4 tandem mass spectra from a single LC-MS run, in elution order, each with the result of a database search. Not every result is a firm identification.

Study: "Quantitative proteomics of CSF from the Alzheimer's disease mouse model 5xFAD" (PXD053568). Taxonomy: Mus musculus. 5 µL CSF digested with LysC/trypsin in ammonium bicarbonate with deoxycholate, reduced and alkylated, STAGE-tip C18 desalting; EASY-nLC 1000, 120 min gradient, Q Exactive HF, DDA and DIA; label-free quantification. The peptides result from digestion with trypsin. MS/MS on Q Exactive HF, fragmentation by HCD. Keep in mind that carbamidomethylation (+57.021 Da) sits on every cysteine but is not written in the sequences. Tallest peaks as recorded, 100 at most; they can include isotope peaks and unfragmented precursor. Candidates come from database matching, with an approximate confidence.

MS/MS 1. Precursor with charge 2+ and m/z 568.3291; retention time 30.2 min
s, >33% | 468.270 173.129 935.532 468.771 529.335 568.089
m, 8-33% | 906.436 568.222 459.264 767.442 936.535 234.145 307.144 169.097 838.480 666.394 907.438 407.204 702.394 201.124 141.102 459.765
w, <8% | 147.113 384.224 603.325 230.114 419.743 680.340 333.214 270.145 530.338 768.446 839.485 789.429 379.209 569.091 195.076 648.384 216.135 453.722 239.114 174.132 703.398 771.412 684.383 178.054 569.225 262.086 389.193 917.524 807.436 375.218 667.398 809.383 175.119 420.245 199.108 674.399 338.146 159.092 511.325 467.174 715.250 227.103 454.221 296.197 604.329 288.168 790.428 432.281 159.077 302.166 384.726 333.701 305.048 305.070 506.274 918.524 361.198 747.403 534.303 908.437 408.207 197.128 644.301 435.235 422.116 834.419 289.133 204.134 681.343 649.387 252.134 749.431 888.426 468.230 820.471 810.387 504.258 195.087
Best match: SLPATHPVVSK
Assignment confidence: 0.99
Calculated monoisotopic mass: 1134.6397 Da
Explained intensity: 68%
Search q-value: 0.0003
Fragment assignments: [(468.270, "y9(2+)"), (173.129, "a2"), (935.532, "y9"), (468.771, "y9(2+) 13C"), (529.335, "y5"), (459.264, "y9-H2O(2+)"), (767.442, "y7"), (936.535, "y9 13C"), (234.145, "y2"), (169.097, "int. PA"), (838.480, "y8"), (666.394, "y6"), (407.204, "int. PATH"), (201.124, "b2"), (141.102, "int. PA-CO"), (459.765, "y9-H2O(2+) 13C"), (147.113, "y1"), (384.224, "y7(2+)"), (603.325, "int. PATHPV"), (419.743, "y8(2+)"), (333.214, "y3"), (270.145, "int. PAT"), (530.338, "y5 13C"), (768.446, "y7 13C"), (839.485, "y8 13C"), (648.384, "y6-H2O"), (216.135, "y2-H2O"), (239.114, "int. TH"), (174.132, "a2 13C"), (917.524, "y9-H2O"), (375.218, "y7-H2O(2+)"), (667.398, "y6 13C"), (420.245, "y8(2+) 13C"), (511.325, "y5-H2O"), (296.197, "int. PVV"), (604.329, "int. PATHPV 13C"), (432.281, "y4"), (384.726, "y7(2+) 13C"), (333.701, "y6(2+)"), (918.524, "y9-H2O 13C"), (408.207, "int. PATH 13C"), (197.128, "int. PV"), (435.235, "int. THPV"), (649.387, "y6-H2O 13C"), (252.134, "int. PAT-H2O"), (749.431, "y7-H2O"), (820.471, "y8-H2O"), (504.258, "int. PATHP")]

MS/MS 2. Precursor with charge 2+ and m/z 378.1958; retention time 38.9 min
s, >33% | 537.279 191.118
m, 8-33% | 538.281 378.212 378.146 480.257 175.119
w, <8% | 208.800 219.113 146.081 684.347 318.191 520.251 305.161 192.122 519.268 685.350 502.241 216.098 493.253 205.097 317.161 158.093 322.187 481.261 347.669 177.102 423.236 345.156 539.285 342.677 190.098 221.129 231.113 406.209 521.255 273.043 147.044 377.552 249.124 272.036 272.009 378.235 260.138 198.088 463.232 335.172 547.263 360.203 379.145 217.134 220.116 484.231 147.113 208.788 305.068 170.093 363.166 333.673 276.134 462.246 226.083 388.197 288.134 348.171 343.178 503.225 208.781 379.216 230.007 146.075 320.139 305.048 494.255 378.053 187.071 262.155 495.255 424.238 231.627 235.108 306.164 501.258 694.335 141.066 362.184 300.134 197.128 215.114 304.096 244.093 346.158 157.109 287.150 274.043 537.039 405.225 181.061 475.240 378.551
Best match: AFGGTFR
Assignment confidence: 0.99
Calculated monoisotopic mass: 754.3762 Da
Explained intensity: 75%
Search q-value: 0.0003
Fragment assignments: [(537.279, "y5"), (191.118, "a2"), (538.281, "y5 13C"), (480.257, "y4"), (175.119, "y1"), (219.113, "b2"), (684.347, "y6"), (520.251, "y5-NH3"), (305.161, "y2-NH3"), (192.122, "a2 13C"), (519.268, "y5-H2O"), (685.350, "y6 13C"), (216.098, "int. GGT"), (205.097, "int. FG"), (158.093, "y1-NH3"), (322.187, "y2"), (481.261, "y4 13C"), (177.102, "int. FG-CO"), (423.236, "y3"), (539.285, "y5 13C2"), (342.677, "y6(2+)"), (221.129, "int. TF-CO"), (231.113, "int. TF-H2O"), (406.209, "y3-NH3"), (521.255, "y5-NH3 13C"), (249.124, "int. TF"), (260.138, "y5-H2O(2+)"), (198.088, "int. GGT-H2O"), (463.232, "y4-NH3"), (220.116, "b2 13C"), (363.166, "int. FGGT"), (333.673, "y6-H2O(2+)"), (276.134, "b3"), (462.246, "y4-H2O"), (343.178, "y6(2+) 13C"), (424.238, "y3 13C"), (231.627, "y4-H2O(2+)"), (306.164, "y2-NH3 13C"), (157.109, "y1-H2O"), (405.225, "y3-H2O")]

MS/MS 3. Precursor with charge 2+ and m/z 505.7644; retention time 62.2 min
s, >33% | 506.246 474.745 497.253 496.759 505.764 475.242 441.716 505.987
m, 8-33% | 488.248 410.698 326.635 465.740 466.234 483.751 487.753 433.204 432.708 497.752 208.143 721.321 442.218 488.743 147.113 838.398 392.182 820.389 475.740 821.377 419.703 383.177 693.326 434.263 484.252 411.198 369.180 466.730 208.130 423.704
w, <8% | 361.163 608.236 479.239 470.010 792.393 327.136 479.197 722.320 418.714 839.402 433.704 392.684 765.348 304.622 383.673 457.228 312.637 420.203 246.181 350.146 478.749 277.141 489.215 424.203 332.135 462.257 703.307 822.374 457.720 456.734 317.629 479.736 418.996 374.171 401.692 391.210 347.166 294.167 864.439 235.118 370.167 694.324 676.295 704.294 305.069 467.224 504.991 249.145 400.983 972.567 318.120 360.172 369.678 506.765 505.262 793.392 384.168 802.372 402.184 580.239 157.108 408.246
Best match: none found

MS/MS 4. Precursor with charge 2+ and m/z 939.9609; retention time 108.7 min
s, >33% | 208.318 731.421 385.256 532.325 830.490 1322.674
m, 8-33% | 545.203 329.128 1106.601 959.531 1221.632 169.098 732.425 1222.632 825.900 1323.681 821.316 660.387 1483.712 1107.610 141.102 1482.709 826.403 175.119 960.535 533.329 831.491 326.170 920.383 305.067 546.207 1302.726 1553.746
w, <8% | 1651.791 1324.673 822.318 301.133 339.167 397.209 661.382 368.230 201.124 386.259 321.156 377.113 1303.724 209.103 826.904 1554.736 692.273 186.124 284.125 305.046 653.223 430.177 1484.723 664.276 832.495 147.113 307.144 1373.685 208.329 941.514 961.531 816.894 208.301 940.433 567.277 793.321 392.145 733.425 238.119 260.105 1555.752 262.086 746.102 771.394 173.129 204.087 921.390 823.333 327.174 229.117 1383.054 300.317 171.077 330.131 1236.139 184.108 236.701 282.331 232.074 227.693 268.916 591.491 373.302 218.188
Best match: (+27.99)-SIPACTDFEVAQFPLR
Assignment confidence: 0.75
Could also be: S(+27.99)IPACTDFEVAQFPLR [0.10]
Too few site-determining ions to place the modification firmly.
Fragment assignments, taking the likeliest candidate: [(731.421, "y6"), (385.256, "y3"), (532.325, "y4"), (830.490, "y7"), (1322.674, "y11"), (545.203, "int. PACTD"), (329.128, "int. PAC"), (1106.601, "y9"), (959.531, "y8"), (1221.632, "y10"), (169.098, "int. PA"), (732.425, "y6 13C"), (1222.632, "y10 13C"), (825.900, "y14(2+)"), (1323.681, "y11 13C"), (660.387, "y5"), (1483.712, "y12 13C"), (1107.610, "y9 13C"), (141.102, "int. PA-CO"), (1482.709, "y12"), (826.403, "y14(2+) 13C"), (175.119, "y1"), (960.535, "y8 13C"), (533.329, "y4 13C"), (831.491, "y7 13C"), (326.170, "b3"), (920.383, "b8"), (546.207, "int. PACTD 13C"), (1553.746, "y13"), (1324.673, "y11 13C2"), (397.209, "b4"), (368.230, "y3-NH3"), (201.124, "a2"), (386.259, "y3 13C"), (377.113, "int. CTD"), (826.904, "y14(2+) 13C2"), (1554.736, "y13 13C"), (692.273, "int. PACTDF"), (430.177, "int. PACT"), (1484.723, "y12 13C2"), (832.495, "y7 13C2"), (961.531, "y8 13C2"), (816.894, "y14-H2O(2+)"), (392.145, "int. DFE"), (733.425, "y6 13C2"), (1555.752, "y13 13C2"), (262.086, "int. CT"), (921.390, "b8 13C"), (327.174, "b3 13C"), (229.117, "b2"), (330.131, "int. PAC 13C"), (232.074, "int. AC")]